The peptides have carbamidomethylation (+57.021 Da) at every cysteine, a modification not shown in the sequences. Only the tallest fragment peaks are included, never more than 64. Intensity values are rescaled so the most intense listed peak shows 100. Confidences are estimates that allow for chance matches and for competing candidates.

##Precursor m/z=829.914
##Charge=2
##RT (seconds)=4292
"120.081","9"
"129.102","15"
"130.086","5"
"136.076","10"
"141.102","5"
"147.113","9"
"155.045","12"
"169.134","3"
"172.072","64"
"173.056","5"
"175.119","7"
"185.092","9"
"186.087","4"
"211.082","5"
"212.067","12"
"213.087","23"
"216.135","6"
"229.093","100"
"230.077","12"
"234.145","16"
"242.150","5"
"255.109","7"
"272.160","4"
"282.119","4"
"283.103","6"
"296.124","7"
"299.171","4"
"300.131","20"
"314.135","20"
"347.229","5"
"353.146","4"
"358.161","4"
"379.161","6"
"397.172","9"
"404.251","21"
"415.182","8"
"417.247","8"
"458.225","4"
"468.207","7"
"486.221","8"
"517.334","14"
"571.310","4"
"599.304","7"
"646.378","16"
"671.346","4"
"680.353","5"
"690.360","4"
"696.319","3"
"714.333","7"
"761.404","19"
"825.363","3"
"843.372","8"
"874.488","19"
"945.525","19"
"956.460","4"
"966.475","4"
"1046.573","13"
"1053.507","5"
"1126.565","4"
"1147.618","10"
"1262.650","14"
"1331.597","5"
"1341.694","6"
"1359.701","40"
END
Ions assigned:
  147.11 y1
  234.15 y2
  347.23 y3
  404.25 y4
  517.33 y5
  646.38 y6
  761.40 y7
  874.49 y8
  945.53 y9
  1046.57 y10
  1147.62 y11
  1262.65 y12
  1359.70 y13
  680.35 y13++
  172.07 b2
  229.09 b3
  300.13 b4
  129.10 y1-H2O
  130.09 y1-NH3
  216.14 y2-H2O
  1341.69 y13-H2O
  671.35 y13-H2O++
  155.05 b2-NH3
  211.08 b3-H2O
  212.07 b3-NH3
  282.12 b4-H2O
  283.10 b4-NH3
  185.09 internal-PD-CO
  186.09 internal-GGA
  213.09 internal-PD
  296.12 internal-PDT-H2O
  314.14 internal-PDT
  358.16 internal-LDE
  415.18 internal-PDTT
  486.22 internal-PDTTA
  599.30 internal-PDTTAL
Top candidate: NGGAPDTTALDELGLSK
Chance of being right: 99%
Close rivals: nothing close
Mods: none; Elemental formula: C69H115N19O28; Calculated monoisotopic mass: 1657.8159 Da; Explained intensity: 78%; Bonds covered: 15 of 16; Protein: Carbamoyl-phosphate synthase [ammonia], mitochondrial (CPS1, P31327); Species: Homo sapiens; Residues whose order the peaks leave open: N1-G2

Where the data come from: Species: Homo sapiens. Sample conditions: clinical group: histologically normal; time: fetal; material: liver; extract: basic reversed-phase peptide fractionation; method: basic reversed-phase fractionation, LTQ Orbitrap Elite; fraction: 15. Fragmentation was carried out by HCD.